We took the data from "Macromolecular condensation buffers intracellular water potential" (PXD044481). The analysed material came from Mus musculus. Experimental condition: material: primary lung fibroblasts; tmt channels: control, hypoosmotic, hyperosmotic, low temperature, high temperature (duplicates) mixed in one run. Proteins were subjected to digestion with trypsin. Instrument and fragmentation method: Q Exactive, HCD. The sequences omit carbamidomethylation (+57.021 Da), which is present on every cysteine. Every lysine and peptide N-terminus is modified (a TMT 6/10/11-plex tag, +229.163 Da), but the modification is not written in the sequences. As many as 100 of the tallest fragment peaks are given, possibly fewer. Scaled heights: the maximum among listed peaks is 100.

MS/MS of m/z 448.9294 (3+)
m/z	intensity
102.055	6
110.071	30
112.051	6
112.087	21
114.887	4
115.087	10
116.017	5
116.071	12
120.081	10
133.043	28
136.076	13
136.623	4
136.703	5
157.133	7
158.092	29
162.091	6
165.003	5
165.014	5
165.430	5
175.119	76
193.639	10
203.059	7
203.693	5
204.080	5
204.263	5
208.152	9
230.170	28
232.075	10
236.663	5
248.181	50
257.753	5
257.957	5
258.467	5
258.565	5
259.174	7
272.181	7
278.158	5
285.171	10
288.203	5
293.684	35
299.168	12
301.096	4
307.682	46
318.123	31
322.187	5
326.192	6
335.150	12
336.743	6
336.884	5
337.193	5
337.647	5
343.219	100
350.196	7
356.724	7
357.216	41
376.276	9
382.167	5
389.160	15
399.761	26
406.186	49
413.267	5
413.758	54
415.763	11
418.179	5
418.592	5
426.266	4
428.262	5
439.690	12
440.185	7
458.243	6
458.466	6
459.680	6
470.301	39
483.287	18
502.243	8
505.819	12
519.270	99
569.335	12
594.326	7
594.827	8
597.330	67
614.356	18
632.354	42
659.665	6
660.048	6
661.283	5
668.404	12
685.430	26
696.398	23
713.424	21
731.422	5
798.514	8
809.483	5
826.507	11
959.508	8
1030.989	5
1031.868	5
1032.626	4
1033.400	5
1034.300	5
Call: RGGNVILACR
ID confidence: very strong, 99%
Alternatives: nothing close
Modified residues: only the fixed ones; Matched intensity: 58%; Bonds covered: 7 of 9; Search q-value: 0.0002; Organism: Mus musculus; Order not fixed by the main ion series: G2-N4
Fragment matches: Imm-R-NH3 at 112.087 | Imm-C(cam) at 133.043 | y1-NH3 at 158.092 | y1 at 175.119 | b1++ at 193.639 | int. AC-CO at 204.080 | intact tag at 230.170 | int. AC at 232.075 | b4-NH3++ at 299.168 | b4++ at 307.682 | y2-NH3 at 318.123 | y2 at 335.150 | b5++ at 357.216 | y3-NH3 at 389.160 | y3 at 406.186 | b6++ at 413.758 | b2-NH3 at 426.266 | int. ILAC at 458.243 | b7++ at 470.301 | b3-NH3 at 483.287 | y4-NH3 at 502.243 | b8++ at 505.819 | y4 at 519.270 | b4-NH3 at 597.330 | b4 at 614.356 | y5 at 632.354 | a5 at 685.430 | b5-NH3 at 696.398 | b5 at 713.424 | y6 at 731.422 | a6 at 798.514 | b6-NH3 at 809.483 | b6 at 826.507 | y9 at 959.508